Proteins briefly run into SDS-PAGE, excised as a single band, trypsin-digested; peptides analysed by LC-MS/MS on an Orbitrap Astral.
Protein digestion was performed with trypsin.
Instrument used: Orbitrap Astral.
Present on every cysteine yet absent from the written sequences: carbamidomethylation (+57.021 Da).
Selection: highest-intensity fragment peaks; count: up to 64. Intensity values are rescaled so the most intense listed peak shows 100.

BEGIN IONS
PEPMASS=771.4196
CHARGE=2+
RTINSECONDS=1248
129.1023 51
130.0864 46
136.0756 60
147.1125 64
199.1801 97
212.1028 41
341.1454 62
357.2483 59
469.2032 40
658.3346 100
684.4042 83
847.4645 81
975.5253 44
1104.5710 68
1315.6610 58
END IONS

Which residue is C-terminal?
Lysine, written K.

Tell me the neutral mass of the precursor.
1540.825 Da, calculated as (m/z − 1.00728) × 2.

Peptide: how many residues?
The peptide has 14 residues.

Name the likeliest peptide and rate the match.
LLPNEQYGAAQPIK (very strong)

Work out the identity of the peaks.
y1 = 147.1125, y3 = 357.2483, y7 = 684.4042, y8 = 847.4645, y9 = 975.5253, y10 = 1104.5710, y12 = 1315.6610, y12++ = 658.3346, y1-H2O = 129.1023, y1-NH3 = 130.0864, a2 = 199.1801, int(PN) = 212.1028, int(PNE) = 341.1454, int(PNEQ) = 469.2032, immonium Y = 136.0756

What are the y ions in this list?
y1, y3, y7, y8, y9, y10 and y12.

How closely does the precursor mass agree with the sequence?
From the calculated m/z, 771.4197, an error of -0.2 ppm follows.